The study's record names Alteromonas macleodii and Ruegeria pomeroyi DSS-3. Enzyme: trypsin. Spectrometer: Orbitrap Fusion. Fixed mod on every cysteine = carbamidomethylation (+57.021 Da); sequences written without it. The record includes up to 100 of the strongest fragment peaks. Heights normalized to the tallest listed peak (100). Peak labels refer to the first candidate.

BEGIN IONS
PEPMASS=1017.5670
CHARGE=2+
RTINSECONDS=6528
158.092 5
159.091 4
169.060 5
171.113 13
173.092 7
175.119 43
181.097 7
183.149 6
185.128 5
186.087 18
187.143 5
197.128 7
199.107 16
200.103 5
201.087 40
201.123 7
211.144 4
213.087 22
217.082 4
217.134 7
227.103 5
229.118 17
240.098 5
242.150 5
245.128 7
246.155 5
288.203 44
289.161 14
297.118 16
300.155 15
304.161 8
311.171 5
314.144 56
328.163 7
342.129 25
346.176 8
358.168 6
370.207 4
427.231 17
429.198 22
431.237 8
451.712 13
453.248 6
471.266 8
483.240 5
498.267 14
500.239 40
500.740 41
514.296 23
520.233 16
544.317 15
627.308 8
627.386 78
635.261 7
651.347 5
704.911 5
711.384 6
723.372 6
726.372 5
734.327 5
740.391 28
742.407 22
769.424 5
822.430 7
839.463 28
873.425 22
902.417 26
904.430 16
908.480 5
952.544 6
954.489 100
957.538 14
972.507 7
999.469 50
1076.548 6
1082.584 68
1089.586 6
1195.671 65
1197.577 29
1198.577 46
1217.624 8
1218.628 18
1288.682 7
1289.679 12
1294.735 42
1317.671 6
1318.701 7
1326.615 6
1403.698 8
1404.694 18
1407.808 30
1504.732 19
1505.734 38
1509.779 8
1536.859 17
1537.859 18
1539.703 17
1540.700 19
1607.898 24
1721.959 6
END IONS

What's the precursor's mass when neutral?
The neutral mass is 2033.119 Da, from (m/z − 1.00728) × 2.

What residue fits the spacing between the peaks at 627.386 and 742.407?
They sit 115.021 apart, and that matches aspartate (D) (residue mass 115.027).

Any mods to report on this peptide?
No, there is none to report.

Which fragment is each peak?
175.119	y1
288.203	y2
514.296	y4
627.386	y5
742.407	y6
954.489	y8
1082.584	y9
1195.671	y10
1294.735	y11
1407.808	y12
1536.859	y13
1607.898	y14
186.087	b2
314.144	b3
427.231	b4
498.267	b5
627.308	b6
740.391	b7
839.463	b8
952.544	b9
169.060	b2-NH3
297.118	b3-NH3
723.372	b7-NH3
822.430	b8-NH3
158.092	a2
173.092	internal-AE-CO
183.149	internal-LP-CO
185.128	internal-LA
199.107	internal-PE-CO
201.087	internal-AE
201.123	internal-DL-CO
211.144	internal-LP
213.087	internal-PD
227.103	internal-PE
229.118	internal-DL
242.150	internal-QL
370.207	internal-QQL
1537.859	y13 M+1

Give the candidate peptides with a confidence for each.
1) GQQLAELVIKPDDLPEIR (secure, 99%)
Probably co-isolated: FPTLGGLAAHLSQGSAPDEPTPPAVDSEER (3+), giving b2 245.128, y2 304.161, b3 346.176, y4 520.233, y5 635.261, y6 734.327, y8 902.417, y9 999.469, y11 1197.577, y12 1326.615